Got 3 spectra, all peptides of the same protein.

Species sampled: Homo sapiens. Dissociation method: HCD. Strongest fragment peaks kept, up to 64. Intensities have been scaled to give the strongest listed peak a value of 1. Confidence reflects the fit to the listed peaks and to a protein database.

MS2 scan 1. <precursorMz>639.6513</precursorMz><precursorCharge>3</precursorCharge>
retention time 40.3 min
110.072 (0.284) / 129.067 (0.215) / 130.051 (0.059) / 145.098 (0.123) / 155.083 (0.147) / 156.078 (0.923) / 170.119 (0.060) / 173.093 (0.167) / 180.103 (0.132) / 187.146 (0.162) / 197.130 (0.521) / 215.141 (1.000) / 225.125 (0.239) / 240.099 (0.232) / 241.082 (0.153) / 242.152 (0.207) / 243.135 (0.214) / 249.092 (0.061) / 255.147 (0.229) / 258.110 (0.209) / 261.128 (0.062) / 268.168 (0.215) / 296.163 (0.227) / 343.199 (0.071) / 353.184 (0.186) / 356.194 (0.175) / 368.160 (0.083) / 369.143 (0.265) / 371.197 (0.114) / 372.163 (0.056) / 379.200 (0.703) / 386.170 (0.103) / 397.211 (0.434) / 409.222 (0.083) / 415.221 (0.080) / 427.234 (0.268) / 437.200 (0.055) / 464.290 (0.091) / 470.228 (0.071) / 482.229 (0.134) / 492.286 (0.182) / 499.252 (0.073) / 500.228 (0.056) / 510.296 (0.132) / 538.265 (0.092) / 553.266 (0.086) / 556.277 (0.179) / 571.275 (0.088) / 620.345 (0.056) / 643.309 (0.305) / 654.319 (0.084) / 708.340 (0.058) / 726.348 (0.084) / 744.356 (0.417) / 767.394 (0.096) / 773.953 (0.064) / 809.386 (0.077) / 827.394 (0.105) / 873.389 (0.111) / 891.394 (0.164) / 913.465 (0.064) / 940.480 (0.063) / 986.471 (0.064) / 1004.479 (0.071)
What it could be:
- EIATLQEQLM[+15.9949]TSEATVH (prob. 99%)
Fragment annotation:
| m/z | ion |
|---|---|
| 156.078 | y1 |
| 255.147 | y2 |
| 356.194 | y3 |
| 427.234 | y4 |
| 556.277 | y5 |
| 643.309 | y6 |
| 744.356 | y7 |
| 891.394 | y8 |
| 1004.479 | y9 |
| 243.135 | b2 |
| 415.221 | b4 |
| 913.465 | b8 |
| 409.222 | y4-H2O |
| 538.265 | y5-H2O |
| 726.348 | y7-H2O |
| 827.394 | y8-CH4SO |
| 873.389 | y8-H2O |
| 940.480 | y9-CH4SO |
| 986.471 | y9-H2O |
| 225.125 | b2-H2O |
| 296.163 | b3-H2O |
| 397.211 | b4-H2O |
| 510.296 | b5-H2O |
| 767.394 | b7-H2O |
| 215.141 | a2 |
| 145.098 | int(AT-CO) |
| 155.083 | int(AT-H2O) |
| 173.093 | int(AT) |
| 240.099 | int(QE-H2O) |
| 242.152 | int(LQ) |
| 249.092 | int(M[+15.9949]T) |
| 258.110 | int(QE) |
| 261.128 | int(LM[+15.9949]) |
| 343.199 | int(TLQ) |
| 353.184 | int(LQE-H2O) |
| 368.160 | int(QEQ-H2O) |
| 371.197 | int(LQE) |
| 386.170 | int(QEQ) |
| 499.252 | int(LQEQ) |
| 110.072 | immonium H |

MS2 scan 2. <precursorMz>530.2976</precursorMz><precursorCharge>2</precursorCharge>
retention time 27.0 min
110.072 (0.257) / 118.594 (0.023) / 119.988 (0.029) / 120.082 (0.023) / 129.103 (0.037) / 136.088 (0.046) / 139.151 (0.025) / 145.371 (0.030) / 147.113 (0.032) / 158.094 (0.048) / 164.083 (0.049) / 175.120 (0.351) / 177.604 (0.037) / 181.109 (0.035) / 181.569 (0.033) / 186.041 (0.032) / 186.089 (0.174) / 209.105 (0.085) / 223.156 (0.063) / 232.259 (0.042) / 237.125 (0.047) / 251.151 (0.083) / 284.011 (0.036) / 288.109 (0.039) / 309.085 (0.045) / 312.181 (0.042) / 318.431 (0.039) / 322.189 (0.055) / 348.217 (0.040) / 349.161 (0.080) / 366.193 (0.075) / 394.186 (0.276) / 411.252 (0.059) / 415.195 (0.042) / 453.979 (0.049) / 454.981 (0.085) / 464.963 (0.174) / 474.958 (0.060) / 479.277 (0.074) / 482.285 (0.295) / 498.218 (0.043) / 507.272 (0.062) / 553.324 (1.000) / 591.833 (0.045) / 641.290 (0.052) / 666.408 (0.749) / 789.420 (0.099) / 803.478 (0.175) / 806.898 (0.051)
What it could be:
- ANAHLAAVHR (prob. 99%)
Fragment annotation:
| m/z | ion |
|---|---|
| 175.120 | y1 |
| 312.181 | y2 |
| 411.252 | y3 |
| 482.285 | y4 |
| 553.324 | y5 |
| 666.408 | y6 |
| 803.478 | y7 |
| 186.089 | b2 |
| 394.186 | b4 |
| 507.272 | b5 |
| 158.094 | a2 |
| 366.193 | a4 |
| 479.277 | a5 |
| 181.109 | int(AH-CO) |
| 209.105 | int(AH) |
| 223.156 | int(HL-CO) |
| 251.151 | int(HL) |
| 322.189 | int(AHL) |
| 110.072 | immonium H |

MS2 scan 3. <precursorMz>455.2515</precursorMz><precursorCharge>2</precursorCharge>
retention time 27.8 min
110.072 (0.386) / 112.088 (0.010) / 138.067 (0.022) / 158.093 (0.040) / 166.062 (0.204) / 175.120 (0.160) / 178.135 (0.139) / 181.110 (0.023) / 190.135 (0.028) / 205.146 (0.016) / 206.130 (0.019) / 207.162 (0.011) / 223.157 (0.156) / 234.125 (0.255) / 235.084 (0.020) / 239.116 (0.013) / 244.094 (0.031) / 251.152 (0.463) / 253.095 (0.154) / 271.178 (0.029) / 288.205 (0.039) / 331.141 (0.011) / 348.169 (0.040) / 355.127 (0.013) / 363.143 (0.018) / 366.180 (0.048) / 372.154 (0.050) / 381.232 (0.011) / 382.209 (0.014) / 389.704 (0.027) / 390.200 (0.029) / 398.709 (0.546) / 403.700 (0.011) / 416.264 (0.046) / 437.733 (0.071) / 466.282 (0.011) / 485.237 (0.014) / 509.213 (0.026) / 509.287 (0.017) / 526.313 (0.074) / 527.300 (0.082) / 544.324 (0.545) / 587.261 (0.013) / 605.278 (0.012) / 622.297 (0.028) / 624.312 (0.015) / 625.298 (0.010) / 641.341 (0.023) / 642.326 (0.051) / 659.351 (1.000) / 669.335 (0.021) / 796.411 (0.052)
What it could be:
- LHDQQLR (prob. 99%)
Fragment annotation:
| m/z | ion |
|---|---|
| 175.120 | y1 |
| 288.205 | y2 |
| 416.264 | y3 |
| 544.324 | y4 |
| 659.351 | y5 |
| 796.411 | y6 |
| 398.709 | y6++ |
| 251.152 | b2 |
| 366.180 | b3 |
| 622.297 | b5 |
| 158.093 | y1-NH3 |
| 271.178 | y2-NH3 |
| 526.313 | y4-H2O |
| 527.300 | y4-NH3 |
| 641.341 | y5-H2O |
| 642.326 | y5-NH3 |
| 389.704 | y6-H2O++ |
| 390.200 | y6-NH3++ |
| 348.169 | b3-H2O |
| 605.278 | b5-NH3 |
| 223.157 | a2 |
| 244.094 | int(DQ) |
| 253.095 | int(HD) |
| 372.154 | int(DQQ) |
| 485.237 | int(DQQL) |
| 509.213 | int(HDQQ) |
| 110.072 | immonium H |
| 112.088 | immonium R-NH3 |

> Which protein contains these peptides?
Vimentin-type intermediate filament-associated coiled-coil protein (VMAC, Q2NL98).

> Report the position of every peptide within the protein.
ANAHLAAVHR (12-21), LHDQQLR (46-52), EIATLQEQLMTSEATVH (65-81).

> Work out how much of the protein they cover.
That is 34 of 169 residues, so 20%.